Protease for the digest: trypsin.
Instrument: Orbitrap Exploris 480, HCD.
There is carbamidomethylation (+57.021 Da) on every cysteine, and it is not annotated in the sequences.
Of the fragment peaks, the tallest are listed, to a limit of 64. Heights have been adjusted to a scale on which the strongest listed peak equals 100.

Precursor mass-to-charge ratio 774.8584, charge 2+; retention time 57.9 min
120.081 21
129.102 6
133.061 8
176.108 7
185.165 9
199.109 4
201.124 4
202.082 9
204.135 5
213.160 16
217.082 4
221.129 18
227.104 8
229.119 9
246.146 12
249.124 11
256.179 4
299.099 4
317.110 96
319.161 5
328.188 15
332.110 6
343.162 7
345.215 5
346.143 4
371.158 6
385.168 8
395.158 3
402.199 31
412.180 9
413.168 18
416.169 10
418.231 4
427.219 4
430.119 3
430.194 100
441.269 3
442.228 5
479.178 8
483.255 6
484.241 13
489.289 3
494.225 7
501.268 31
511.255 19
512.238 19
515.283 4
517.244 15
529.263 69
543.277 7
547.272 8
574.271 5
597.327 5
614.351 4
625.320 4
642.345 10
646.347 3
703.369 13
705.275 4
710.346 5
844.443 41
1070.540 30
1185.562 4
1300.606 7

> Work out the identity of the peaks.
  120.081 immonium F
  129.102 y(1)-H2O
  204.135 y(2)
  221.129 a(2)
  249.124 b(2)
  319.161 y(3)
  328.188 internal VEV
  332.110 internal TDD
  346.143 b(3)-H2O
  418.231 y(4)
  427.219 internal EPTV
  479.178 b(4)
  529.263 y(5)-H2O
  547.272 y(5)
  646.347 y(6)
  705.275 b(6)
  844.443 y(8)
  1070.540 y(10)
  1185.562 y(11)
  1300.606 y(12)

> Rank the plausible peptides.
FTDDPEPTVEVN[+0.9840]GK (confidence 0.99)

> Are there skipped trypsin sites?
None.

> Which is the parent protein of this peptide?
Glutathione reductase, mitochondrial isoform X1 (gsr, A0A8M2BHF6), residues 151 to 164.